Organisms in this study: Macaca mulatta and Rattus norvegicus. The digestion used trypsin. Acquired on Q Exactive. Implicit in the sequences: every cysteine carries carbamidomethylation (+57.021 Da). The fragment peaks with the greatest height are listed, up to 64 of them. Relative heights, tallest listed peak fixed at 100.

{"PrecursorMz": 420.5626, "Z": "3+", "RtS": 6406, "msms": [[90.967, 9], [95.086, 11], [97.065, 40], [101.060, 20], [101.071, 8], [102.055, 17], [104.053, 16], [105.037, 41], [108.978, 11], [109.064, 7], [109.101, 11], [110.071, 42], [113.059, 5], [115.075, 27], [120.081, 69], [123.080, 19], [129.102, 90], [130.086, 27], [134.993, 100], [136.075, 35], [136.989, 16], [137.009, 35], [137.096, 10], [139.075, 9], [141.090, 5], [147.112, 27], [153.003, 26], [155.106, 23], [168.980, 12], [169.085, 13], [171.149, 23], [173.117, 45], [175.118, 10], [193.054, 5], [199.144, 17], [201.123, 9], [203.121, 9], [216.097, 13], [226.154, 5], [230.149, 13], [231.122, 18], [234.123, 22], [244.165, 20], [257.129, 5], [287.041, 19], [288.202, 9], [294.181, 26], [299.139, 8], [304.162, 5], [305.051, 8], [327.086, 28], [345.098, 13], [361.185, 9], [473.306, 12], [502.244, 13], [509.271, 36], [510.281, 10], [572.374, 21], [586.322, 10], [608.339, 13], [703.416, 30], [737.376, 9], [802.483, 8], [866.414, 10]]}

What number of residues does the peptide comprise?
Length: 10 residues.

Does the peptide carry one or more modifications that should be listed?
The answer is no.

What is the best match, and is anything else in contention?
KKHEEVSQFK [0.99]

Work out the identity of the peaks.
  129.102 b2^2+
  120.081 imm F
  110.071 imm H
  509.271 y4
  147.112 y1
  130.086 y1-17
  294.181 y2
  102.055 imm E
  608.339 y5
  502.244 y8^2+
  737.376 y6
  101.071 imm Q
Probably co-isolated: NFVVVMVTKPK, charge 3, m/z 421.25; its peaks: y2 244.165, b3 361.185, y4 473.306, y5 572.374, y6 703.416, y7 802.483